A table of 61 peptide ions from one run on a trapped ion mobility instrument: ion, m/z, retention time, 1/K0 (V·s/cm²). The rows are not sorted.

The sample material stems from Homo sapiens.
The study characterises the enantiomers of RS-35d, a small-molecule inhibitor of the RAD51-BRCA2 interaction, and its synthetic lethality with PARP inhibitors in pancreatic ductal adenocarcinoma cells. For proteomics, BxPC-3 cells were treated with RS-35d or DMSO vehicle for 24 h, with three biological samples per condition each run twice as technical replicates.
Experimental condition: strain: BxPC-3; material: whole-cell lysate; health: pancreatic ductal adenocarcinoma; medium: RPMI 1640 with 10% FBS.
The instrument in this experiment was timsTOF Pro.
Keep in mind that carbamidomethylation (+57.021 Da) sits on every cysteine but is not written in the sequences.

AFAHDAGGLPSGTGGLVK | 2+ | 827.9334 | 28.1 min | 1.094
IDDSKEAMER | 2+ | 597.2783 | 13.3 min | 0.927
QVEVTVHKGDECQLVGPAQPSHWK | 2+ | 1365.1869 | 25.8 min | 1.302
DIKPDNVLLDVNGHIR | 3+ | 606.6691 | 35.3 min | 0.919
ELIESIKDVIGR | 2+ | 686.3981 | 40.4 min | 1.010
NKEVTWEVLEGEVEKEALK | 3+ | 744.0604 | 41.9 min | 1.014
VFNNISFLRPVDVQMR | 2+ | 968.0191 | 43.2 min | 1.189
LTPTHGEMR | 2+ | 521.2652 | 10.3 min | 0.859
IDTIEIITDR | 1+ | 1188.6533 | 37.2 min | 1.278
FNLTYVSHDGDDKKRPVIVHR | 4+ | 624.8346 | 22.2 min | 0.887
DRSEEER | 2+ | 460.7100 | 4.1 min | 0.791
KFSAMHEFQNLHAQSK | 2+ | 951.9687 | 22.0 min | 1.128
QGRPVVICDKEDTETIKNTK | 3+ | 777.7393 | 17.8 min | 0.990
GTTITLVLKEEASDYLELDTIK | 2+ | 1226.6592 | 51.6 min | 1.375
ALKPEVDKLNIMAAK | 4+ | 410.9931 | 29.2 min | 0.805
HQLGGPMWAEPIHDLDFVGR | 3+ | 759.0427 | 43.7 min | 0.932
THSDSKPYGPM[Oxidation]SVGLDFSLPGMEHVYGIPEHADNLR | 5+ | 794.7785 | 42.5 min | 1.051
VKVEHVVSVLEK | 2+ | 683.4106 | 23.5 min | 0.996
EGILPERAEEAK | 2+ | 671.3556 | 21.0 min | 0.984
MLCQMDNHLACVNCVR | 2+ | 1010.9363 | 29.0 min | 1.187
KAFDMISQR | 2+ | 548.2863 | 21.7 min | 0.855
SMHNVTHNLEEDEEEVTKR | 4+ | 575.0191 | 24.2 min | 0.828
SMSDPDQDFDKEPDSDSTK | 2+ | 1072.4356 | 23.1 min | 1.151
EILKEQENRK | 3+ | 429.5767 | 11.0 min | 0.742
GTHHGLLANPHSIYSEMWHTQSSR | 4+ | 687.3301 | 29.7 min | 0.946
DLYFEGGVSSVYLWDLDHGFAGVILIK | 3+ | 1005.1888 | 58.9 min | 1.251
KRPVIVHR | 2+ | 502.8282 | 22.2 min | 0.842
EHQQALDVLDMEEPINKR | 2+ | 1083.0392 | 33.4 min | 1.251
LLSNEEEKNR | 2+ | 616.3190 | 7.6 min | 0.932
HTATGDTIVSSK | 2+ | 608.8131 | 12.6 min | 0.919
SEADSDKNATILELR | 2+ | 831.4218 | 28.5 min | 1.057
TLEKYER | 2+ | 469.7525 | 7.7 min | 0.837
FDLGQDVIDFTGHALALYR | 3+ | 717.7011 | 58.5 min | 0.914
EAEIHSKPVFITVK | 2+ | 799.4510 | 24.9 min | 1.091
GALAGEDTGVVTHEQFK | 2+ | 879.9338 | 26.2 min | 1.155
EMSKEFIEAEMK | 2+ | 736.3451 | 28.9 min | 1.046
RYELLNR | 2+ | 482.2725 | 18.9 min | 0.814
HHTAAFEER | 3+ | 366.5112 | 10.2 min | 0.711
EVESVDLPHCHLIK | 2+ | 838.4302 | 27.2 min | 1.067
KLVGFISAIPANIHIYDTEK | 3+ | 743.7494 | 42.7 min | 1.057
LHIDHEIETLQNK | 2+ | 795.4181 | 25.1 min | 1.069
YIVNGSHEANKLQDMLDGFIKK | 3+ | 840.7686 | 41.3 min | 1.087
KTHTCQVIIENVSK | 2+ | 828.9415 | 17.8 min | 1.052
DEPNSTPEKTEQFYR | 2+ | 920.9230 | 22.2 min | 1.085
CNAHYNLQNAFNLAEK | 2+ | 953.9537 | 33.4 min | 1.149
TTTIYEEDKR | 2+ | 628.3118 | 14.4 min | 0.941
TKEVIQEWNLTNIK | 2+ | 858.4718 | 35.4 min | 1.065
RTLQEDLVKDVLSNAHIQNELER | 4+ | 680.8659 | 43.2 min | 0.935
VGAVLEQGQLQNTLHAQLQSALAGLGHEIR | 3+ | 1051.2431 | 50.7 min | 1.228
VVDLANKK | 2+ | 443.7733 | 10.4 min | 0.798
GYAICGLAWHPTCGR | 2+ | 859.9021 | 33.9 min | 1.137
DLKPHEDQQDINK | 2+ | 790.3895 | 14.3 min | 1.030
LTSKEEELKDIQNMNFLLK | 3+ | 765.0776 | 40.3 min | 1.042
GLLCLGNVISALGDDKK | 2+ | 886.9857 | 47.9 min | 1.192
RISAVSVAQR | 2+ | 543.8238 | 15.6 min | 0.866
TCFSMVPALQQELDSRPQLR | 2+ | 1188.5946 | 43.6 min | 1.348
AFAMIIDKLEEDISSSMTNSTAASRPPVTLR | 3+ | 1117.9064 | 55.2 min | 1.173
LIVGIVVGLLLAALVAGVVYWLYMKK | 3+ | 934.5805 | 59.0 min | 1.228
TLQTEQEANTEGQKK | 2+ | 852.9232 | 7.5 min | 1.120
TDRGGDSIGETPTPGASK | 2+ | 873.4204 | 17.0 min | 1.066
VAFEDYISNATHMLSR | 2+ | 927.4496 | 47.4 min | 1.221